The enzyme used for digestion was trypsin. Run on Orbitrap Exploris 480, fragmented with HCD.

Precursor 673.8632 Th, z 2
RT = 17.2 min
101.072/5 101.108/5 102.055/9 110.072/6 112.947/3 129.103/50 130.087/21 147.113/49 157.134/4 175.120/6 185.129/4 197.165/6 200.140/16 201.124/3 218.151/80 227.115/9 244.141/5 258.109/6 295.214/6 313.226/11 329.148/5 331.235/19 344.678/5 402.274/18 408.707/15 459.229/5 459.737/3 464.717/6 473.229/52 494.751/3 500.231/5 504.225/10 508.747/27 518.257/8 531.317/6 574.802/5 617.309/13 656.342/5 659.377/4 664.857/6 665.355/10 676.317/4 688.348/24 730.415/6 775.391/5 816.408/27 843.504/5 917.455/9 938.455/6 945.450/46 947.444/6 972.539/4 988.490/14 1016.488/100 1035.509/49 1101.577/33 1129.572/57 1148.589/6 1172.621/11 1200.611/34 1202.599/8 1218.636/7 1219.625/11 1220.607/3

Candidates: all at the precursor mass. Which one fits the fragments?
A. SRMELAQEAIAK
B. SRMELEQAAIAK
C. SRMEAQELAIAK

Choice A (SRMELAQEAIAK).

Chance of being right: 99%
Assignments: 147.113 = y1, 218.151 = y2, 331.235 = y3, 402.274 = y4, 531.317 = y5, 659.377 = y6, 730.415 = y7, 843.504 = y8, 972.539 = y9, 244.141 = b2, 504.225 = b4, 617.309 = b5, 688.348 = b6, 344.678 = b6^2+, 816.408 = b7, 408.707 = b7^2+, 945.450 = b8, 473.229 = b8^2+, 1016.488 = b9, 508.747 = b9^2+, 1129.572 = b10, 1200.611 = b11, 129.103 = y1-18, 130.087 = y1-17, 200.140 = y2-18, 201.124 = y2-17, 313.226 = y3-18, 227.115 = b2-17, 464.717 = b8-17^2+, 500.231 = b9-17^2+, 917.455 = a8, 988.490 = a9, 1101.577 = a10, 1172.621 = a11, 664.857 = prec-18^2+, 665.355 = prec-17^2+, 157.134 = LA-28 internal, 185.129 = LA internal, 258.109 = QE internal, 329.148 = AQE internal, 101.072 = immonium Q, 101.108 = immonium K, 102.055 = immonium E